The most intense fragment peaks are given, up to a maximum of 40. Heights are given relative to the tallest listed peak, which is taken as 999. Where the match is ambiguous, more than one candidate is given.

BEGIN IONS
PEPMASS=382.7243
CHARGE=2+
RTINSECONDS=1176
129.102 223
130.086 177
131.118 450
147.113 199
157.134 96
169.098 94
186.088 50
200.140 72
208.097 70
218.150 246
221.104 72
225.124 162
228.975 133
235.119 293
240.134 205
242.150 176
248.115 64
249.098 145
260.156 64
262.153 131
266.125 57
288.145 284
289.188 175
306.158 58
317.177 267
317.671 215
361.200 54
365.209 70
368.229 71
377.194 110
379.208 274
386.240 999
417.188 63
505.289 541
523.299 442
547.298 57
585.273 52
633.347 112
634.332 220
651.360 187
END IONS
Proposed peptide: LQHPAAK
Conf.: 50%
Next best: IQHPAAK (50%)
The I/L forms fit the peaks equally well.
Measured neutral mass: 763.434 Da
Fragment annotation (best match): 129.102 is y1-H2O | 130.086 is y1-NH3 | 147.113 is y1 | 169.098 is int PA | 200.140 is y2-H2O | 218.150 is y2 | 225.124 is b2-NH3 | 235.119 is int HP | 240.134 is int PAA | 242.150 is b2 | 262.153 is y5²⁺ | 266.125 is int QH | 289.188 is y3 | 306.158 is int HPA | 317.671 is y6-NH3²⁺ | 361.200 is b3-H2O | 368.229 is y4-H2O | 377.194 is int HPAA | 379.208 is b3 | 386.240 is y4 | 523.299 is y5 | 547.298 is b5 | 634.332 is y6-NH3 | 651.360 is y6

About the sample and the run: Recorded for this sample: organism: Metallosphaera javensis; material: whole cells; treatment: none (host monoculture). The digesting enzyme was trypsin. Measured on Orbitrap Exploris 480 (HCD).